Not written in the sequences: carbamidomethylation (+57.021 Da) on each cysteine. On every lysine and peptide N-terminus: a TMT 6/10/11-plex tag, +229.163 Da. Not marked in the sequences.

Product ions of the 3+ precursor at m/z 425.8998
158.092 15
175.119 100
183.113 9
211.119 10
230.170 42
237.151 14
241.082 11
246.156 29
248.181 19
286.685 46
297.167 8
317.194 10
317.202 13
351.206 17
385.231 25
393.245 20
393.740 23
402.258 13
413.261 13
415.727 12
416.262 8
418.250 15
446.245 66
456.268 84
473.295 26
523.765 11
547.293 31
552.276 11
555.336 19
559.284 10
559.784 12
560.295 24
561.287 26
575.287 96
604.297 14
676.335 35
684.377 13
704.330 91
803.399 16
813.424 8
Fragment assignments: 175.119: y1 | 402.258: y3 | 473.295: y4 | 237.151: y4^2 | 286.685: y5^2 | 351.206: y6^2 | 415.727: y7^2 | 317.202: b1 | 446.245: b2 | 575.287: b3 | 704.330: b4 | 803.399: b5 | 158.092: y1-17 | 385.231: y3-17 | 456.268: y4-17 | 555.336: y5-17 | 684.377: y6-17 | 813.424: y7-17 | 418.250: a2 | 547.293: a3 | 676.335: a4 | 230.170: intact tag
Sequence: SEEEVAARR, high, 99%
Mods: only the fixed ones
Elemental formula: C49[13C]4H91N16[15N]O19
Theoretical neutral mass: 1274.6782 Da
Explained intensity: 75%
Backbone bonds with an ion: 7 of 8
Organism: Homo sapiens
Measured neutral mass: 1274.678 Da
Residues the ladder does not order: A7-R8

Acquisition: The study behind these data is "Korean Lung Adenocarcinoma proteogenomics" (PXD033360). Sampled organism(s): Homo sapiens. Recorded for this sample: material: lung tissue; clinical group: never-smoker lung adenocarcinoma without EGFR or ALK alteration; extract: tryptic peptides, high-pH reversed-phase fraction, global proteome; fraction: 21. The peptides result from digestion with trypsin. The spectra come from Q Exactive, and fragmentation was by HCD.